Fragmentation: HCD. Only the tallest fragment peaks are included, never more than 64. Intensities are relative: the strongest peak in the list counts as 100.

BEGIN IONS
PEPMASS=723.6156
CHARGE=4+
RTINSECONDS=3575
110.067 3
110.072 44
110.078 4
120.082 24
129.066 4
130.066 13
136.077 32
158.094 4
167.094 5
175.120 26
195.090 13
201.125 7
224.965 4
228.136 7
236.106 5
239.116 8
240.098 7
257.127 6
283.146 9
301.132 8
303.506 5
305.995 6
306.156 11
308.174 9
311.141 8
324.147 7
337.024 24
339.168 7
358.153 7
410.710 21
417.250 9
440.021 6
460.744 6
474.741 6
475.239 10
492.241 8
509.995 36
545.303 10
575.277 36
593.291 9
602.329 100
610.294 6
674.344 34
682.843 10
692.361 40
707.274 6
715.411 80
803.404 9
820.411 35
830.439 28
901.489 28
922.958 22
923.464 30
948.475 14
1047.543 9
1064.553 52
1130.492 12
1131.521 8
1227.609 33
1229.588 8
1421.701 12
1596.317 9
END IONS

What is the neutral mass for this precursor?
The expression (m/z − 1.00728) × 4 evaluates to 2890.433 Da.

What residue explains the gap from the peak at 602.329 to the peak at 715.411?
A gap of 113.082 fits leucine or isoleucine (L/I), residue mass 113.084.

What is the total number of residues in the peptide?
It contains 24 residues.

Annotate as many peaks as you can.
y1 +R 175.120 | y3 +LE 417.250 | y4 +Q 545.303 | y5 +G 602.329 | y6 +L 715.411 | y7 +D 830.439 | y8 +A 901.489 | y9 +Y 1064.553 | y10 +Y 1227.609 | y11 2+ +H 682.843 | y12 +G 1421.701 | y15 2+ +FYL 922.958 | b3 +PAH 306.156 | b4 +W 492.241 | b5 +T 593.291 | b6 +V 692.361 | b7 +Q 820.411 | b7 2+ 410.710 | b8 +Q 948.475 | b8 2+ 474.741 | b9 +V 1047.543 | y1-NH3 158.094 | b5-H2O 575.277 | b6-H2O 674.344 | b7-NH3 803.404 | b21-NH3 2+ 1229.588 | internal-GH-CO 167.094 | internal-GH 195.090 | internal-TV 201.125 | internal-VQ 228.136 | internal-QQ 257.127 | internal-FY-CO 283.146 | internal-HY 301.132 | internal-LGH 308.174 | internal-FY 311.141 | internal-HW 324.147 | internal-GHY 358.153 | imm H 110.072 | imm F 120.082 | imm Y 136.077 | y15 2+ isotope 923.464

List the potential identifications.
PAHWTVQQVFYLGHYYADLGQLER, probability 99%

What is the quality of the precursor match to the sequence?
Since the calculated m/z is 723.6121, the error works out to +4.9 ppm.

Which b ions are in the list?
b3, b4, b5, b6, b7, b8 and b9.

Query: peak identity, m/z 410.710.
m/z 410.710 is b7 2+: the first 7 residues (PAHWTVQ), charge 2+.